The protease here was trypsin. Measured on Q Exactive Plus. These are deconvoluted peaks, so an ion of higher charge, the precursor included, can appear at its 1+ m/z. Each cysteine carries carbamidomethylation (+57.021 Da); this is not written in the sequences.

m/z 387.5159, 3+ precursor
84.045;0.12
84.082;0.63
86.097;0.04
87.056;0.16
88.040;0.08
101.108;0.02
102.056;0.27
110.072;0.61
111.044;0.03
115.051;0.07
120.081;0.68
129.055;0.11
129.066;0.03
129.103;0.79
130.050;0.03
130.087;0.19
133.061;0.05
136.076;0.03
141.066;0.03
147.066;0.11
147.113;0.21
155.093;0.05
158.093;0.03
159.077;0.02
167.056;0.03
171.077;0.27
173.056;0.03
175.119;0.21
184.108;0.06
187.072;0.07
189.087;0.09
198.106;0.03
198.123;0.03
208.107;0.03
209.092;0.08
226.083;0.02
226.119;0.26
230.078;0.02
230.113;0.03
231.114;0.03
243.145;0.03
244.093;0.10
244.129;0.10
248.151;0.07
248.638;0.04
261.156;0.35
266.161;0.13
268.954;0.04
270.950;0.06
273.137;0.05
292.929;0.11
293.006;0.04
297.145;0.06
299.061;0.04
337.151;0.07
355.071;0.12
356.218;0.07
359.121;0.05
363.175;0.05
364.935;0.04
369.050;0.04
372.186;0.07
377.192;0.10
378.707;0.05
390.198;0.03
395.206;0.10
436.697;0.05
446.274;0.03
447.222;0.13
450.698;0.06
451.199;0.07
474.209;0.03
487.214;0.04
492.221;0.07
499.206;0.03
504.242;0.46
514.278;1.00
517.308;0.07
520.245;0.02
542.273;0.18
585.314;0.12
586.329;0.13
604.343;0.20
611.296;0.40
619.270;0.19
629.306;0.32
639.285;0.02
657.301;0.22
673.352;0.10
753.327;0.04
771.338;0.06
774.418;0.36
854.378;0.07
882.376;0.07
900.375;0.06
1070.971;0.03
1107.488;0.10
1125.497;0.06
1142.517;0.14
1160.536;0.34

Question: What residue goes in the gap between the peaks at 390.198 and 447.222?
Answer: With a residue mass of 57.021, glycine (G) matches the gap of 57.024.

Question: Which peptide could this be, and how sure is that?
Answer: HKEFDGGENK (99%)

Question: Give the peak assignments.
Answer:
E-H2O immonium	84.045
K-NH3 immonium	84.082
N immonium	87.056
D immonium	88.040
K immonium	101.108
E immonium	102.056
H immonium	110.072
F immonium	120.081
y1-H2O	129.103
y1-NH3	130.087
y1	147.113
b3 2+	198.106
int(GGE-H2O)	226.083
int(DGG)	230.078
y2-H2O	243.145
int(GGE)	244.093
y2-NH3	244.129
b2-H2O	248.151
y2	261.156
b2	266.161
int(DGGE)	359.121
y3-H2O	372.186
b3-H2O	377.192
y3	390.198
b3	395.206
y4	447.222
b8 2+	450.698
y5-NH3	487.214
b9-NH3 2+	499.206
y5	504.242
a4	514.278
int(KEFD)	520.245
b4	542.273
y6	619.270
a5	629.306
b5-H2O	639.285
b5	657.301
b7-H2O	753.327
b7	771.338
b8-H2O	882.376
precursor	1160.536

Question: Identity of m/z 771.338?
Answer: The peak at m/z 771.338 is the ion b7, which here means the first 7 residues (HKEFDGG), charge 1+.

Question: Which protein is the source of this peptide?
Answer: Phage major tail tube protein (DP202_18170, A0A330G5Z8), residues 111 to 120; it is shared, with other genes numbering 2.

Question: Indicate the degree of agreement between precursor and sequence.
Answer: The expected m/z is 387.5159, making the error +0.1 ppm.

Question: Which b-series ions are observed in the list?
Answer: b2, b3, b4, b5, b7 and b8.